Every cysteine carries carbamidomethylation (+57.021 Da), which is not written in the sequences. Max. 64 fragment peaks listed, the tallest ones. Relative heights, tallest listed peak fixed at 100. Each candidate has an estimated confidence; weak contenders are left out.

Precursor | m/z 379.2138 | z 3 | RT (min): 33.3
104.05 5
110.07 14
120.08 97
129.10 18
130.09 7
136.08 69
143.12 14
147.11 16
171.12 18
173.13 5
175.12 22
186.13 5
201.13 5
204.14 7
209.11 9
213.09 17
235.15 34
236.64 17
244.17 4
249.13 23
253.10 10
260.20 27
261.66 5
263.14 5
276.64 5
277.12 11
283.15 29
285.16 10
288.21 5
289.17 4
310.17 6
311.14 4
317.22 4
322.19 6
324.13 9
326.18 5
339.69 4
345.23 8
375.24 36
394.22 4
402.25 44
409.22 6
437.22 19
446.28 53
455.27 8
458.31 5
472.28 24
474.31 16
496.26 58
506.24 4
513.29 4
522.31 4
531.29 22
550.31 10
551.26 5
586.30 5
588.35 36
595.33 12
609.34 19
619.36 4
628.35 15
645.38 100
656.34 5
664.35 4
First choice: IAHDLNPDLK (0.90)
Mods: none
Mass error: +14.3 ppm
Matched intensity: 16%
Protein match: 6-phospho-beta-glucosidase (CKN69_08430, A0A2R7ZZ76)
Stretches of unproven order: I1-H3, P7-D8
Peak assignments:
immonium H	110.07
y1-18	129.10
y1-17	130.09
y1	147.11
y4^2+	236.64
y2	260.20
b3	322.19
a4	409.22
b4	437.22
y4	472.28
a5	522.31
b5	550.31
b6	664.35

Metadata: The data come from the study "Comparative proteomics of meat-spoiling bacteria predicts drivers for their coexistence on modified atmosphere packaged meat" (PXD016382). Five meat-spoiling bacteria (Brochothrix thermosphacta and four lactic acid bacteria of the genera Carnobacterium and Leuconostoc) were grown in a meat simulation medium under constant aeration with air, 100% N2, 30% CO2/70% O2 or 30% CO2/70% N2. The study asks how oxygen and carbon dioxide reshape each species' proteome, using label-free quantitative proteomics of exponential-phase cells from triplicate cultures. The sample: material: bacterial cells; medium: meat simulation medium; time: exponential growth phase. Proteins were subjected to digestion with trypsin. Measured on Q Exactive HF-X (HCD).